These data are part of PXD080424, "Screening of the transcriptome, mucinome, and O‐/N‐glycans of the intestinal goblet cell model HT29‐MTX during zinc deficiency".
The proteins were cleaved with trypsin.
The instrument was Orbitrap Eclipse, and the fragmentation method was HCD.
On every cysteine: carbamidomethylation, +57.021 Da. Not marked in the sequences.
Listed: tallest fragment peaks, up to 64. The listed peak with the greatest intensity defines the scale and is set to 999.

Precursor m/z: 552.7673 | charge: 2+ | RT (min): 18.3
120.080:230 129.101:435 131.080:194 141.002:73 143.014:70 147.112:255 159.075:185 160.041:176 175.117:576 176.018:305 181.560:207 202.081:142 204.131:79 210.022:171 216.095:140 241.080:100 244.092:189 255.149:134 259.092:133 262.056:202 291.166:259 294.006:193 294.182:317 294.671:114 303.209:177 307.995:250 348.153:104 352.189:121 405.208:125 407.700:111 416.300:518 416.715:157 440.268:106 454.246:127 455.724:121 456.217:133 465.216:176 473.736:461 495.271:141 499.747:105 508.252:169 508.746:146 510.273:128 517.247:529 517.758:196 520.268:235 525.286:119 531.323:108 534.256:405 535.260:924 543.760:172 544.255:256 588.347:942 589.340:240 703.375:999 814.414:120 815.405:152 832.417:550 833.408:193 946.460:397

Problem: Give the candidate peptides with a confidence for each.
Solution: ASNEDGDIKR [99%]

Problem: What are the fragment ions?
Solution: {"a2": 131.08, "b2": 159.08, "y1": 175.12, "internal SN": 202.08, "internal NE": 244.09, "y2": 303.21, "y6++": 352.19, "y7-H2O++": 407.70, "y3": 416.30, "y7++": 416.72, "y8-NH3++": 465.22, "y8++": 473.74, "y9-H2O++": 508.25, "y9++": 517.25, "y4": 531.32, "prec-H2O++": 543.76, "prec-NH3++": 544.26, "y5": 588.35, "y6": 703.38, "y7-H2O": 814.41, "y7-NH3": 815.41, "y7": 832.42, "y8": 946.46}

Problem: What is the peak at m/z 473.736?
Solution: m/z 473.736 is due to y8++, that is, the last 8 residues (NEDGDIKR), charge 2+.

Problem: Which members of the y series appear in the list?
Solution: y1, y2, y3, y4, y5, y6, y7, y8 and y9.

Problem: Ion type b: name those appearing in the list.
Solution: b2.